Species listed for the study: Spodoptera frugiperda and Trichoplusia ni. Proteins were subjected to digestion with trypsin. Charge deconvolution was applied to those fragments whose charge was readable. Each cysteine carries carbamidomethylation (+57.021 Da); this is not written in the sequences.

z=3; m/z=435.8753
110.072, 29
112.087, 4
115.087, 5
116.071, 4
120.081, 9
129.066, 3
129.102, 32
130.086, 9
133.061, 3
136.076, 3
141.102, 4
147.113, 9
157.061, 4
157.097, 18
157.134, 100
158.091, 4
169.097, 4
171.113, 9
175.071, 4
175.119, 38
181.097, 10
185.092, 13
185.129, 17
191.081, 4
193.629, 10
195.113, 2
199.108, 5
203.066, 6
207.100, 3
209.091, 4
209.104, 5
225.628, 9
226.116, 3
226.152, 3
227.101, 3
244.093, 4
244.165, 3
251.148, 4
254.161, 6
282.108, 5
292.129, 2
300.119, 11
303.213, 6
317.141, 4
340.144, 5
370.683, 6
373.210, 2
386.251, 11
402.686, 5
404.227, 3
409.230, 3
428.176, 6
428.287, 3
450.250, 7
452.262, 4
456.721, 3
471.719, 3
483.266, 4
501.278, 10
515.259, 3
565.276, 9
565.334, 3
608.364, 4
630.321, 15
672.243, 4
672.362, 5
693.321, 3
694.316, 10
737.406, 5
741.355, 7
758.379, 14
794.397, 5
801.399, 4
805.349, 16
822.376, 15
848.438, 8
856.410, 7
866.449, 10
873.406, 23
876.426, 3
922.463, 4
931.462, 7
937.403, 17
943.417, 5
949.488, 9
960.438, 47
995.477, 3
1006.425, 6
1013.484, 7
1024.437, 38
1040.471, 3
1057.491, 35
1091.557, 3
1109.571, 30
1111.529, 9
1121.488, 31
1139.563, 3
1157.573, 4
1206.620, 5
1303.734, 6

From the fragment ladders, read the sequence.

The precursor ion (m/z 435.8753, charge 3+) has a neutral mass of 1304.604 Da.

y ions in order from the C-terminus, measured from water plus a proton (19.018):
y1 175.119: +156.101 = R
y2 303.213: +128.094 = K
y3 450.250: +147.037 = M(+15.99)
y4 565.276: +115.026 = D
y5 694.316: +129.040 = E
y6 822.376: +128.060 = Q
y7 937.403: +115.027 = D
y8 1024.437: +87.034 = S
y9 1121.488: +97.051 = P
Interval from the last y ion to the full peptide (MH+): 184.12 = a gap consistent with A + L/I

Sequence with mass gaps: (184.12 Da)PSDQEDM(+15.99)KR.

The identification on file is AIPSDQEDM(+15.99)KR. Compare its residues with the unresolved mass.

184.12 Da is AI, whose residues add up to 184.121.
Total: 1304.603 Da calculated, 1304.604 Da from the precursor.

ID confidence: secure
Assignments: 112.087 -> R-NH3 immonium, 157.134 -> a2, 158.091 -> y1-NH3, 175.119 -> y1, 185.129 -> b2, 193.629 -> y3-CH4SO++, 225.628 -> y3++, 282.108 -> internal PSD-H2O, 300.119 -> internal PSD, 303.213 -> y2, 386.251 -> y3-CH4SO, 402.686 -> y6-H2O++, 428.176 -> internal PSDQ, 450.250 -> y3, 501.278 -> y4-CH4SO, 565.276 -> y4, 630.321 -> y5-CH4SO, 672.243 -> internal PSDQED, 694.316 -> y5, 758.379 -> y6-CH4SO, 805.349 -> y6-NH3, 822.376 -> y6, 873.406 -> y7-CH4SO, 937.403 -> y7, 960.438 -> y8-CH4SO, 1006.425 -> y8-H2O, 1024.437 -> y8, 1057.491 -> y9-CH4SO, 1121.488 -> y9